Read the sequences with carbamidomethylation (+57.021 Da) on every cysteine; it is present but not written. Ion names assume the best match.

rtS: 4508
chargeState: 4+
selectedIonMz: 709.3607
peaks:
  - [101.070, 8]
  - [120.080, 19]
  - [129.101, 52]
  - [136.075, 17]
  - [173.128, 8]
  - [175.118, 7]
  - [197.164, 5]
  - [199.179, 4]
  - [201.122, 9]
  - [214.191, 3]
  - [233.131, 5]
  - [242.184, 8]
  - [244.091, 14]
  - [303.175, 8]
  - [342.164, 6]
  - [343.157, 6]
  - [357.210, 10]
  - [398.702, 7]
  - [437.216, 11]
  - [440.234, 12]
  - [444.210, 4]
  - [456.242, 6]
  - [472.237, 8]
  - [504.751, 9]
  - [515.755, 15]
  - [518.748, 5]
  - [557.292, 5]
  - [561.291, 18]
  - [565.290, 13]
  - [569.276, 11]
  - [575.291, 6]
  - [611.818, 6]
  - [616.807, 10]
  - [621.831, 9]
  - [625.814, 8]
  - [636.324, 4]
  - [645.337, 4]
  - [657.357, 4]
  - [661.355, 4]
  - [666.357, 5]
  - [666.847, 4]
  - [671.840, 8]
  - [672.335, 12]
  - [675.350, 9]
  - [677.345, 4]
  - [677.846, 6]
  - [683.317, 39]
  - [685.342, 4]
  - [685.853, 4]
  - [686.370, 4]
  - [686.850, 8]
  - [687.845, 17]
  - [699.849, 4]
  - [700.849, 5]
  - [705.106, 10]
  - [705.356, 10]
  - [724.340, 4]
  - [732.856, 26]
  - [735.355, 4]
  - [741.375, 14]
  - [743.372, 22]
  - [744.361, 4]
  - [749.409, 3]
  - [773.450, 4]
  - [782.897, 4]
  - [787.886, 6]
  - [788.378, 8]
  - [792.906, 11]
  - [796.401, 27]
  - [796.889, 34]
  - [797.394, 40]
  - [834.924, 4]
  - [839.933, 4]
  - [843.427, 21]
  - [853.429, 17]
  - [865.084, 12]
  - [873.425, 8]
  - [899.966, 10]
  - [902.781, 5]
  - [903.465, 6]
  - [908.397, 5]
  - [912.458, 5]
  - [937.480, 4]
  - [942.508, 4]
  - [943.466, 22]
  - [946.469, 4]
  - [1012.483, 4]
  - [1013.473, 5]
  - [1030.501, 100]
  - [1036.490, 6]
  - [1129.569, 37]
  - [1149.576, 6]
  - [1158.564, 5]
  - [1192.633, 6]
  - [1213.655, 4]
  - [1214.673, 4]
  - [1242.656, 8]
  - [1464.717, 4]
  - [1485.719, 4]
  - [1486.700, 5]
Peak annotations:
175.118: y1 +R
303.175: y2 +Q
440.234: y3 +H
569.276: y4 +E
683.317: y5 +N
342.164: y5 2+
796.401: y6 +L
398.702: y6 2+
943.466: y7 +F
472.237: y7 2+
1030.501: y8 +S
515.755: y8 2+
1129.569: y9 +V
565.290: y9 2+
1242.656: y10 +L
621.831: y10 2+
685.853: y11 2+ +Q
1485.719: y12 +D
743.372: y12 2+
792.906: y13 2+ +V
843.427: y14 2+ +T
899.966: y15 2+ +L
865.084: y22 3+
902.781: y23 3+ +I
242.184: b2 +KI
357.210: b3 +N(deam)
657.357: b6 +GDK
873.425: b8 +TD
437.216: b8 2+
1036.490: b9 +Y
518.748: b9 2+
1149.576: b10 +L
575.291: b10 2+
625.814: b11 2+ +T
675.350: b12 2+ +V
1464.717: b13 +D
732.856: b13 2+
796.889: b14 2+ +Q
853.429: b15 2+ +L
946.469: b17 2+ +VS
1012.483: y8-H2O
1013.473: y8-NH3
677.345: y11-NH3 2+
834.924: y14-NH3 2+
741.375: b7-NH3
616.807: b11-H2O 2+
724.340: b13-NH3 2+
787.886: b14-H2O 2+
788.378: b14-NH3 2+
937.480: b17-H2O 2+
214.191: a2
705.106: precursor-NH3 4+
173.128: int. TV-CO
201.122: int. TV
244.091: int. DQ
343.157: int. VDQ
444.210: int. TVDQ
456.242: int. VDQL
101.070: imm Q
120.080: imm F
136.075: imm Y
677.846: y11-NH3 2+ isotope
705.356: precursor-NH3 4+ isotope
797.394: b14 2+ isotope
Best match: KIN(deam)GDKTDYLTVDQLVSFLNEHQR
Conf.: almost certain, 99%
Modified residues: deamidation on N3 | Molecular formula: C124H196N34O42 | Calculated mass: 2833.4246 Da | Error: -3.9 ppm | Share of listed intensity explained: 76% | Bond coverage: 20 of 23 | Protein: 1-phosphatidylinositol 4,5-bisphosphate phosphodiesterase beta-4 (PLCB4, Q15147) | Residues: 228-251 | Species: Homo sapiens | Precursor neutral mass: 2833.414 Da

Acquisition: Species: Homo sapiens. Enzyme: trypsin. Tandem mass spectra were obtained by HCD.